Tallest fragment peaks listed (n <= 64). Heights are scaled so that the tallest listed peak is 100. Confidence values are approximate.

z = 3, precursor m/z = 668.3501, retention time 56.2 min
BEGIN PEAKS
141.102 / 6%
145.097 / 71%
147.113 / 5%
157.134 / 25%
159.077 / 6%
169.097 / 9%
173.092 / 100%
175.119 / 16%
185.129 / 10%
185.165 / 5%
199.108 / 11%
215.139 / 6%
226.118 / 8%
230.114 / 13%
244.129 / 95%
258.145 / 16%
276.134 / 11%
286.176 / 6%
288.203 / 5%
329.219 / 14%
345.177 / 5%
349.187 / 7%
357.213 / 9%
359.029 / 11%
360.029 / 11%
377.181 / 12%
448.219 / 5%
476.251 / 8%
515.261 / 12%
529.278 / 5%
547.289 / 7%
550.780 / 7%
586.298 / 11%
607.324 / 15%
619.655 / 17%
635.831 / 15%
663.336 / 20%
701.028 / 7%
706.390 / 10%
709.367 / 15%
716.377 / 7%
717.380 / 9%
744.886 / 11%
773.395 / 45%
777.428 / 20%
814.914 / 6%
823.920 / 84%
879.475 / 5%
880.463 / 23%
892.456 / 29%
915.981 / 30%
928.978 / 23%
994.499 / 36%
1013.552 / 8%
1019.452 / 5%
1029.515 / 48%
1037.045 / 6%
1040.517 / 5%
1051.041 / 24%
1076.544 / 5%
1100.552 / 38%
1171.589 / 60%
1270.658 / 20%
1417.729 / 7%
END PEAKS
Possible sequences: {"TAAITGAFVAAHDAVSTMLR": "75%", "TAAITGAFVAAHDAVATM(ox)LR": "25%"}
Another sequence also explains some of the peaks.
Precursor neutral mass: 2002.028 Da
Annotated peaks for the first candidate: 145.097 a2+, 157.134 int AI-CO, 159.077 int TG, 173.092 b2+, 175.119 y1+, 185.129 int AI, 215.139 int IT, 226.118 b3-H2O+, 230.114 int TGA, 244.129 b3+, 258.145 int AVS, 276.134 int GAF, 286.176 int AIT, 288.203 y2+, 329.219 a4+, 357.213 b4+, 377.181 int TGAF, 515.261 y9++, 547.289 b12-H2O++, 550.780 y10++, 586.298 y11++, 607.324 y5+, 635.831 y12++, 706.390 y6+, 709.367 y13++, 744.886 y14++, 773.395 y15++, 777.428 y7+, 814.914 y16-H2O++, 823.920 y16++, 880.463 y17++, 892.456 y8+, 915.981 y18++, 1029.515 y9+, 1100.552 y10+, 1171.589 y11+, 1270.658 y12+, 1417.729 y13+

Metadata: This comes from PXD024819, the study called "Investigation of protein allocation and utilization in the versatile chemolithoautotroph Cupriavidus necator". Sample from Cupriavidus necator H16. Sample conditions: strain: H16 (DSM 428); genome: GCA_000009285.2; material: whole cells; setting: chemostat steady state; medium: minimal medium, ammonium limitation (fructose carbon source); dilution rate: 0.25 per hour. Digested with trypsin. Mass spectrometer Q Exactive HF, fragmentation HCD.